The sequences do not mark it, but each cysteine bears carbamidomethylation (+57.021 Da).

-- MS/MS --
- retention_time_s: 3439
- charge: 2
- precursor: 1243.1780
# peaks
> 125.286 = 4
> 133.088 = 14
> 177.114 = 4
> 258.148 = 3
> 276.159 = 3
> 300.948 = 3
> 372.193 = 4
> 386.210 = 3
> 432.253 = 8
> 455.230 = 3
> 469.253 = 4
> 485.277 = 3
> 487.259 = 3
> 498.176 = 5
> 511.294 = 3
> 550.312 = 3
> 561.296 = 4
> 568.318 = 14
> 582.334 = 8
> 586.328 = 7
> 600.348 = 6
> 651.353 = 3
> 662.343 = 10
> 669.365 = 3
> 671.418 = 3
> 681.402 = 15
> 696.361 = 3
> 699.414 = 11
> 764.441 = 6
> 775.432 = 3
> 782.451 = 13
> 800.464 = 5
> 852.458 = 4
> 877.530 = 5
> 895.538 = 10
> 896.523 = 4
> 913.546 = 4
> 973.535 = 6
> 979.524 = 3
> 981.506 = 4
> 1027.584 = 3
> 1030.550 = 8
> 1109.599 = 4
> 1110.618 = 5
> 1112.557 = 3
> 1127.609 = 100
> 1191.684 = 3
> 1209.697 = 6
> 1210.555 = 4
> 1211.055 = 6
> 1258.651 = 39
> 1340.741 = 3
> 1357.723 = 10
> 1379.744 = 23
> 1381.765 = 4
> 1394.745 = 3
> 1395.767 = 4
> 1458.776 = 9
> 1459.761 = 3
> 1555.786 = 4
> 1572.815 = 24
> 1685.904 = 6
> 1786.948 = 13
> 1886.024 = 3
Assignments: y2 = 276.159, y4 = 432.253, y5 = 561.296, y6 = 662.343, y7 = 775.432, y9 = 973.535, y10 = 1030.550, y11 = 1127.609, y12 = 1258.651, y13 = 1357.723, y14 = 1458.776, y15 = 1572.815, y16 = 1685.904, y17 = 1786.948, y18 = 1886.024, b6 = 600.348, b7 = 699.414, b8 = 800.464, b9 = 913.546, b10 = 1027.584, y2-H2O = 258.148, y11-H2O = 1109.599, y15-NH3 = 1555.786, b6-H2O = 582.334, b7-H2O = 681.402, b8-H2O = 782.451, b9-H2O = 895.538, b9-NH3 = 896.523, b12-H2O = 1209.697, b13-H2O = 1340.741, a7 = 671.418, int. GSQV = 372.193, int. IGSQ = 386.210
Plausible peptides:
* LTIGSQVTINTVMPGPTLTEGVEK (firm, 99%)
Modified residues: none
Formula: C108H185N27O37S
Theoretical neutral mass: 2484.3145 Da
Error: +10.8 ppm
Matched intensity: 69%
Bonds covered: 15 of 23
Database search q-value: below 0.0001
Observed mass: 2484.341 Da
Order not fixed by the main ion series: L1-Q6, P16-T17, G21-V22, E23-K24

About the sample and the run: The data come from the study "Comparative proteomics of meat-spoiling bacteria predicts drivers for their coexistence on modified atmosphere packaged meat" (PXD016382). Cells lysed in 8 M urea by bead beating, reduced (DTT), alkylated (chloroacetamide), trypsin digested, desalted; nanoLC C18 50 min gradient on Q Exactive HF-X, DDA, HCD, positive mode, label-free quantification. Sample details: material: bacterial cells; medium: meat simulation medium; time: exponential growth phase. Digestion of the proteins employed trypsin. The fragmentation method was HCD, and the measurements were made on Q Exactive HF-X.